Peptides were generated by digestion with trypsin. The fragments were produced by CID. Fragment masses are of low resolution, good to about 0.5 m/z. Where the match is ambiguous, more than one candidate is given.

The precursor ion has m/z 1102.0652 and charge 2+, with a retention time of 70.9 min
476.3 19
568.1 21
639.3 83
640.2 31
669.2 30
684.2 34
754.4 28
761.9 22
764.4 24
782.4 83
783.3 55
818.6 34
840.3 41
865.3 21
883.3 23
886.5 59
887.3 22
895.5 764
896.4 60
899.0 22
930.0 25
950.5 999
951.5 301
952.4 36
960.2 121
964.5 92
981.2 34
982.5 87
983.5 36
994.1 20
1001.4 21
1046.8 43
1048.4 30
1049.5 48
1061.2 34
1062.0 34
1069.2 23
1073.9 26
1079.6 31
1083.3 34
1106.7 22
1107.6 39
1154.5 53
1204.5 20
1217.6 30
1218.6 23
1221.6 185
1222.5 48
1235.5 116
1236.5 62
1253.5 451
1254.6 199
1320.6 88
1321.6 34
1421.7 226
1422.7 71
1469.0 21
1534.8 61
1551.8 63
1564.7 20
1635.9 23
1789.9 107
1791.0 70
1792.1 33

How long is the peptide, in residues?
The peptide is 22 residues long.

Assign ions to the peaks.
y5 639.3, y8 +PVD 950.5, y9 +V 1049.5, y10 +G 1106.7, y11 +D 1221.6, y12 +V 1320.6, y13 +T 1421.7, y14 +L 1534.8, y15 +T 1635.9, y17 +PG 1789.9, y17++ 895.5, y18++ +E 960.2, b7 568.1, b8 +T 669.2, b9 +L 782.4, b10 +T 883.3, b11 +V 982.5, b13 +DG 1154.5, b14 +V 1253.5, b17 +PVD 1564.7, y11-NH3 1204.5, b9-H2O 764.4, b10-H2O 865.3, b11-H2O 964.5, b12-H2O 1079.6, b14-H2O 1235.5, y5 13C 640.2, y8 13C 951.5, b11 13C 983.5, y11 13C 1222.5, b14-H2O 13C 1236.5, b14 13C 1254.6, y12 13C 1321.6, y13 13C 1422.7, y17 13C 1791.0

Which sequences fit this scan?
AGGVEPGTLTVDGVPVDSYLTR [99%]

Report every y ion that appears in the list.
y5, y8, y9, y10, y11, y12, y13, y14, y15, y17 and y18.

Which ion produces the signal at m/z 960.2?
The peak at m/z 960.2 is the ion y18++, which here means the last 18 residues (EPGTLTVDGVPVDSYLTR), charge 2+.

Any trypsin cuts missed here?
Zero missed sites.

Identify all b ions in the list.
b7, b8, b9, b10, b11, b13, b14 and b17.